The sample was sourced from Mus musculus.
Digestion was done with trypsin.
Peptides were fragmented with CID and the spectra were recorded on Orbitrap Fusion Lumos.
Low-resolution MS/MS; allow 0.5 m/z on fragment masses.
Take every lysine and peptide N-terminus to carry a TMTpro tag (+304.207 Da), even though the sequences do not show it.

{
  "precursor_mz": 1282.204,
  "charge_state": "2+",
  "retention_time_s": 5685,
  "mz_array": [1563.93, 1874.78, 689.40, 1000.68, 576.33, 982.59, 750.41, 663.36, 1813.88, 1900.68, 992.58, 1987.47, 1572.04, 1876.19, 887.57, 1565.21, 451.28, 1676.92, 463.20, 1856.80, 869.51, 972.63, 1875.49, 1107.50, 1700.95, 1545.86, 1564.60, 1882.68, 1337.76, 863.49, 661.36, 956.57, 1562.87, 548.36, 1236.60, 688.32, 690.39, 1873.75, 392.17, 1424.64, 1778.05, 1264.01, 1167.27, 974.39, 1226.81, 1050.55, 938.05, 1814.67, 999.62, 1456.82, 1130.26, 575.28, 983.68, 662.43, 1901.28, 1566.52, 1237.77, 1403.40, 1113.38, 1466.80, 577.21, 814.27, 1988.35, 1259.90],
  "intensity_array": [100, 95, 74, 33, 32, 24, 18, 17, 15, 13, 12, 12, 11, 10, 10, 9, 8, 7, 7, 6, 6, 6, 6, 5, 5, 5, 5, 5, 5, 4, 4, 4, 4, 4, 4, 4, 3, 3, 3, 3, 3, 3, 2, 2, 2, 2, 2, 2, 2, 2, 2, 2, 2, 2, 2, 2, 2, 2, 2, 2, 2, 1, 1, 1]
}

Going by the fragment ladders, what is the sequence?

Neutral mass 2562.393 Da (precursor m/z 1282.204, 2+).

Reading the y ions from the C-terminus, with water plus a proton (19.018) as the start:
y1 451.28: +432.26 = K(+304.21)
y3 663.36: +212.08 = a gap, perhaps D + P, or L/I + V
y4 750.41: +87.05 = S
y5 863.49: +113.08 = L/I
y6 992.58: +129.09 = E
y7 1107.50: +114.92 = D
y8 1236.60: +129.10 = E
y9 1337.76: +101.16 = T
y11 1563.93: +226.17 = a gap, perhaps E + P, or L/I + L/I
y12 1676.92: +112.99 = L/I
y13 1778.05: +101.13 = T
y14 1874.78: +96.73 = P
From the last y ion up to MH+: 688.62 = a gap, left open

The b-ion series, read from the N-terminus, with a start of 1.007 (one proton):
b1 392.17: +391.16 = S with the terminal +304.21
b2 463.20: +71.03 = A
b3 576.33: +113.13 = L/I
b4 689.40: +113.07 = L/I
b6 887.57: +198.17 = a gap, perhaps P + T, or V + V
b7 1000.68: +113.11 = L/I
b9 1226.81: +226.13 = a gap, perhaps E + P, or L/I + L/I
b11 1456.82: +230.01 = a gap, perhaps D + D, or E + T, or M + V
b12 1572.04: +115.22 = D
b13 1700.95: +128.91 = E
b14 1813.88: +112.93 = L/I
b15 1900.68: +86.80 = S
Last b ion to whole peptide (MH+, less water): 644.71 = a gap, left open

From these steps alone: SALLPTL[226.13 Da]TEDELS[212.08 Da]K. L = Leu or Ile.

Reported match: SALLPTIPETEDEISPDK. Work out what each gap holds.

Gap 226.13 -> PE (226.095)
Gap 212.08 -> PD (212.080)
The whole peptide comes to 2562.393 Da, against 2562.393 measured.

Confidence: 99%
What each peak is:
b1: 392.17
y1: 451.28
b2: 463.20
b3: 576.33
b3 isotope: 577.21
a4: 661.36
y3: 663.36
b4: 689.40
b4 isotope: 690.39
y4: 750.41
y5: 863.49
b6-H2O: 869.51
b6: 887.57
y14++: 938.05
a7: 972.63
y6-H2O: 974.39
b7-H2O: 982.59
b7-H2O isotope: 983.68
y6: 992.58
b7: 1000.68
y7: 1107.50
b9: 1226.81
y8: 1236.60
y8 isotope: 1237.77
y9: 1337.76
b11: 1456.82
y11-H2O: 1545.86
y11: 1563.93
b12: 1572.04
y12: 1676.92
b13: 1700.95
y13: 1778.05
b14: 1813.88
y14-H2O: 1856.80
y14: 1874.78
b15: 1900.68